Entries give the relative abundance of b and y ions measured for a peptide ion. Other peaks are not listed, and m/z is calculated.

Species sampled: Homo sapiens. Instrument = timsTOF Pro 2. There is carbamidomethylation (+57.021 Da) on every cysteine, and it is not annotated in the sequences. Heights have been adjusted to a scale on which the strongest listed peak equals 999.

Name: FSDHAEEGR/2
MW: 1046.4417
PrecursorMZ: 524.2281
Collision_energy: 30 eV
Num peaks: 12
232.140 612 y2
361.183 647 y3
487.194 491 b4
490.226 768 y4
558.231 659 b5
561.263 999 y5
687.273 179 b6
698.322 491 y6
813.349 751 y7
816.316 612 b7
873.337 381 b8
900.381 294 y8

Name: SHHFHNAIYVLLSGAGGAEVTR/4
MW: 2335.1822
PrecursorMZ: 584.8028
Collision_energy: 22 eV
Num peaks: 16
452.728 999 y10²⁺
472.728 805 b8²⁺
504.278 388 y4
509.226 402 b4
554.260 724 b9²⁺
575.315 535 y5
603.794 710 b10²⁺
632.336 582 y6
660.336 876 b11²⁺
689.358 653 y7
716.878 677 b12²⁺
760.394 507 b13²⁺
760.395 488 y8
788.905 772 b14²⁺
817.416 436 y9
1206.580 417 b10

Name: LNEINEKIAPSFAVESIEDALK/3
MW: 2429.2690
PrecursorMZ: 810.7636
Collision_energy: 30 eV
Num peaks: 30
260.197 730 y2
357.177 849 b3
446.261 676 y4
470.261 718 b4
513.285 861 b9²⁺
575.304 287 y5
584.304 257 b5
605.327 437 b11²⁺
611.322 712 y11²⁺
678.862 754 b12²⁺
688.388 688 y6
703.364 634 y13²⁺
713.346 891 b6
714.380 748 b13²⁺
738.883 544 y14²⁺
763.914 945 b14²⁺
775.420 838 y7
795.425 861 y15²⁺
828.436 574 b15²⁺
859.472 754 y16²⁺
871.952 598 b16²⁺
904.462 748 y8
954.525 108 b8
981.015 461 y18²⁺
993.015 568 b18²⁺
1003.531 778 y9
1025.563 66 b9
1086.047 987 b20²⁺
1102.078 999 y20²⁺
1221.636 365 y11

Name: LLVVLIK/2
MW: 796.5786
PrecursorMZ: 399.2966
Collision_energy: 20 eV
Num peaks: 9
227.175 9 b2
260.197 151 y2
326.244 110 b3
373.281 143 y3
425.312 75 b4
472.349 460 y4
538.396 95 b5
571.418 999 y5
684.502 586 y6

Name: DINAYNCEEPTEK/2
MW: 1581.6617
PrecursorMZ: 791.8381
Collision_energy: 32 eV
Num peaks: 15
343.161 561 b3
414.198 552 b4
474.256 999 y4
577.262 557 b5
603.298 476 y5
691.305 657 b6
732.341 195 y6
892.372 942 y7
980.378 181 b8
1006.415 828 y8
1109.420 419 b9
1169.478 628 y9
1240.515 742 y10
1354.558 233 y11
1436.563 428 b12

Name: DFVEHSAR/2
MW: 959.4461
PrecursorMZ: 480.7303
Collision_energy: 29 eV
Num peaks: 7
333.188 478 y3
362.171 376 b3
470.247 555 y4
599.290 672 y5
628.273 293 b5
698.358 999 y6
845.426 324 y7